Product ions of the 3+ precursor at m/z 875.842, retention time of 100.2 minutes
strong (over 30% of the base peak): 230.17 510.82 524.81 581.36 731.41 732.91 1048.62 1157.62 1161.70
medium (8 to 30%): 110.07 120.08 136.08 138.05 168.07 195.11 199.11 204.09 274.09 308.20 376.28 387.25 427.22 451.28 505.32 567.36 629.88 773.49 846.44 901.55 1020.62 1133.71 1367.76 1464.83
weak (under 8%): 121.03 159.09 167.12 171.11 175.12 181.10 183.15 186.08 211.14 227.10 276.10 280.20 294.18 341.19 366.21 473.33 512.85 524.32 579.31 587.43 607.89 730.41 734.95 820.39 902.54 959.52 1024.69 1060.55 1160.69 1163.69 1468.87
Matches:
1. (+229.16)-K(+229.16)ADAGFLPPLPTLDPEEK(+229.16) (confidence 99%)
Modified residues: a TMT 6/10/11-plex tag on the N-terminus, a TMT 6/10/11-plex tag on K1 and a TMT 6/10/11-plex tag on K18
Molecular formula: C113[13C]12H200N23[15N]3O34
Theoretical neutral mass: 2624.5034 Da
Cleavages seen: 12 of 17
Protein match: Afamin (AFM, A0A8I3NCZ8)
Protein's organism: Canis lupus
Neutral mass: 2624.504 Da
Order not shown by the fragments: A2-D3, A4-G5, P9-L10, P11-T12, P15-E16
Explained peaks: 731.41 y4, 581.36 b7 2+, 732.91 y11 2+, 524.81 b6 2+, 1161.70 b7, 1157.62 y8, 1048.62 b6, 230.17 intact tag, 376.28 y1, 308.20 internal-LPP, 451.28 b5 2+, 629.88 b8 2+, 387.25 b3 2+, 120.08 immonium F, 1020.62 a6, 846.44 y5, 427.22 internal-PTLD, 505.32 y2, 195.11 internal-PP, 901.55 b5, 1133.71 a7, 199.11 internal-PT, 773.49 b3, 1367.76 y10, 1464.83 y11, 181.10 internal-PT-H2O, 366.21 y4 2+, 183.15 internal-LP-CO, 579.31 y8 2+, 587.43 b1, 171.11 internal-PT-CO, 959.52 y6, 211.14 internal-LP, 167.12 internal-PP-CO, 227.10 internal-PE, 734.95 b10 2+

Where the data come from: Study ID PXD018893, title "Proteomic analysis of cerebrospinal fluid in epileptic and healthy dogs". Sample from Canis lupus familiaris. The sample: material: cerebrospinal fluid. Protease for the digest: trypsin. The instrument used was Q Exactive Plus.